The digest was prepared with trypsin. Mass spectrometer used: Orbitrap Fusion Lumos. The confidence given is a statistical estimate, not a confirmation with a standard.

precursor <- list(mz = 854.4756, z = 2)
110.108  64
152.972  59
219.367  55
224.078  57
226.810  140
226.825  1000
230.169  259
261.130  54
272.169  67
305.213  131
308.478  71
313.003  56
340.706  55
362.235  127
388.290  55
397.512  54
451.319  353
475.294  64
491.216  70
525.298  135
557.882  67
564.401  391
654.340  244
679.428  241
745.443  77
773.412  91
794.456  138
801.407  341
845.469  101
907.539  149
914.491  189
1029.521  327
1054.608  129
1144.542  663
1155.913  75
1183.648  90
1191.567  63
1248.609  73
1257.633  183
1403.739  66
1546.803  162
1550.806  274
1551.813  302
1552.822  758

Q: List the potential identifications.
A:
  (+304.21)-GYEFIN(+0.98)DIK(+304.21) (very high, 99%)

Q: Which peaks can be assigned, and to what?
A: 305.213 is tag ion; 362.235 is b_1; 451.319 is y_1; 525.298 is b_2; 564.401 is y_2; 654.340 is b_3; 679.428 is y_3; 773.412 is a_4; 794.456 is y_4; 801.407 is b_4; 845.469 is parent-H2O(2+); 907.539 is y_5; 914.491 is b_5; 1029.521 is b_6; 1054.608 is y_6; 1144.542 is b_7; 1183.648 is y_7; 1257.633 is b_8

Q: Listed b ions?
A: b1, b2, b3, b4, b5, b6, b7 and b8.

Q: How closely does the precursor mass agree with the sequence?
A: m/z calculated: 854.4761. Resulting error: -0.6 ppm.

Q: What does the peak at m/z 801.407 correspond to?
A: The identity of the m/z 801.407 peak is b_4: the first 4 residues (GYEF), charge 1+.

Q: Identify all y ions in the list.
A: y1, y2, y3, y4, y5, y6 and y7.